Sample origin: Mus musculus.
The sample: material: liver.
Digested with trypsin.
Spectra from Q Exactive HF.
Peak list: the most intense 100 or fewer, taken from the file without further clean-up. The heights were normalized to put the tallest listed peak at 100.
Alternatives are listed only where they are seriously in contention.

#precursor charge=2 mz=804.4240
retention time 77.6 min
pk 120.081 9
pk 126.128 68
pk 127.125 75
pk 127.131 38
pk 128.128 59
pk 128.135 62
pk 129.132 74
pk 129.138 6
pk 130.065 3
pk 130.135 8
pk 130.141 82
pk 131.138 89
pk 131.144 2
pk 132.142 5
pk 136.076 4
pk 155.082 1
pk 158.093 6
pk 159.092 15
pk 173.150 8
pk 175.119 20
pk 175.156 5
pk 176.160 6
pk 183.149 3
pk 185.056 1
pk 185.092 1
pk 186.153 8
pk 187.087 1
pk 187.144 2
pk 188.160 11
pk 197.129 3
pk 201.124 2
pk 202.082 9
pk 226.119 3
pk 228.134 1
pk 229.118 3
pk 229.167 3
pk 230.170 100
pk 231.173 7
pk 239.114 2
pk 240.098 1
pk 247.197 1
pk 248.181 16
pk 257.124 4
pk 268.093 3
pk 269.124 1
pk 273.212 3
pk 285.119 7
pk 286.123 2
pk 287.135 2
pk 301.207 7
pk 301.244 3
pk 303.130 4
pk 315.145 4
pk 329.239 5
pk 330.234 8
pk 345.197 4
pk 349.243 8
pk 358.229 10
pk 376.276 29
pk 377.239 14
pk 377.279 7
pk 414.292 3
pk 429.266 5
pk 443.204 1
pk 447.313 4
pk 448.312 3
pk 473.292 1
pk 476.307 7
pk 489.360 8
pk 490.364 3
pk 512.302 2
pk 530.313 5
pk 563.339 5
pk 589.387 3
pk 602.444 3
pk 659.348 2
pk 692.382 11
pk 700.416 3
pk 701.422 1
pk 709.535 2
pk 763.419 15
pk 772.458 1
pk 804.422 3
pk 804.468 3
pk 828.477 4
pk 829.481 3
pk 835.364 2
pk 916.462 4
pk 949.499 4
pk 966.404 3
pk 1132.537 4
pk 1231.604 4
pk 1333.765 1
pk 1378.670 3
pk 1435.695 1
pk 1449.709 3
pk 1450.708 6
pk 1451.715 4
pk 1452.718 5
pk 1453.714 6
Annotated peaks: 175.119 -> y1 | 659.348 -> y5 | 916.462 -> y7 | 1132.537 -> y9 | 1231.604 -> y10 | 377.239 -> b1 | 476.307 -> b2 | 563.339 -> b3 | 692.382 -> b4 | 763.419 -> b5 | 949.499 -> b6 | 158.093 -> y1-NH3 | 287.135 -> y2-NH3 | 349.243 -> a1 | 804.422 -> precursor²⁺ | 443.204 -> WQQ internal | 120.081 -> immonium F | 159.092 -> immonium W | 230.170 -> whole tag | 126.128 -> tag reporter | 127.125 -> tag reporter | 127.131 -> tag reporter | 128.128 -> tag reporter | 128.135 -> tag reporter | 129.132 -> tag reporter | 129.138 -> tag reporter | 130.135 -> tag reporter | 130.141 -> tag reporter | 131.138 -> tag reporter | 131.144 -> tag reporter | 132.142 -> tag reporter M+1 | 231.173 -> whole tag M+1
Peptide call: (tmt)-FVSEAWQQVER
Confidence: 99%
Modifications: a TMT 6/10/11-plex tag on the N-terminus; Theoretical neutral mass: 1606.8306 Da; Precursor error: +1.7 ppm; Matched intensity: 74%; Backbone bonds with an ion: 7 of 10; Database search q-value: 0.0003; Protein match: MAPK regulated corepressor interacting protein 2 (Mcrip2, Q9CQB2); Protein positions: 100-110; Species: Mus musculus